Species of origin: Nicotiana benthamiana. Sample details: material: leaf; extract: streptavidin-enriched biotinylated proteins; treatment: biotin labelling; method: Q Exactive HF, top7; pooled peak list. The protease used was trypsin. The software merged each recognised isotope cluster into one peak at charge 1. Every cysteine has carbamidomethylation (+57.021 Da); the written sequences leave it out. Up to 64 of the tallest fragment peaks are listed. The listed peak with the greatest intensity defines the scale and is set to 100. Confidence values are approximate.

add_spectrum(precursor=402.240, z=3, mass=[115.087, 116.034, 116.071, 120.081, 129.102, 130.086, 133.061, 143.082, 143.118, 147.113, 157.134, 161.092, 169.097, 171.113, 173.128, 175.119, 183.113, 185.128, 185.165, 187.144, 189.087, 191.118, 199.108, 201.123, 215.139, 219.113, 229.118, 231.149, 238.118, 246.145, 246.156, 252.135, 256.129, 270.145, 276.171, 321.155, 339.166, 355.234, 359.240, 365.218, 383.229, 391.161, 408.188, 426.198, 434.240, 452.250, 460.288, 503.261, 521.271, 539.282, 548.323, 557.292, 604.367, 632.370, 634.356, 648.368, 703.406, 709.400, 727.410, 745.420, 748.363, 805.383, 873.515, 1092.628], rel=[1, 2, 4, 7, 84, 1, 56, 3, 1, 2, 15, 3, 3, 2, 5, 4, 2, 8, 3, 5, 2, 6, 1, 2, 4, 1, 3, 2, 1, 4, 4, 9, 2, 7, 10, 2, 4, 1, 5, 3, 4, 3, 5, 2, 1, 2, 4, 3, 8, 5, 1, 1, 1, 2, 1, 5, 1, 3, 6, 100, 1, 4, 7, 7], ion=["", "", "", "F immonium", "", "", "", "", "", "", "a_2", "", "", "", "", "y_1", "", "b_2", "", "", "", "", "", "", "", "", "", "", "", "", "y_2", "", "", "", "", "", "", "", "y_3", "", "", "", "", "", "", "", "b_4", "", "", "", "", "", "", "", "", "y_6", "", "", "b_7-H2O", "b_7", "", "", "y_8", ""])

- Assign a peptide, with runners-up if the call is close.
  IAFKPTSTIAR
Probability: 0.99
Competing matches: -

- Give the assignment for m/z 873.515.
  The identity of the m/z 873.515 peak is y_8: the last 8 residues (KPTSTIAR), charge 1+.

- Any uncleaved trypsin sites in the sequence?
  None were missed.

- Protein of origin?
  Chorismate synthase (LOC104231760, A0A1U7WWY9, Nicotiana sylvestris), residues 355 to 365 (other genes whose proteins hold it: 1).

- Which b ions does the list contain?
  b2, b4 and b7.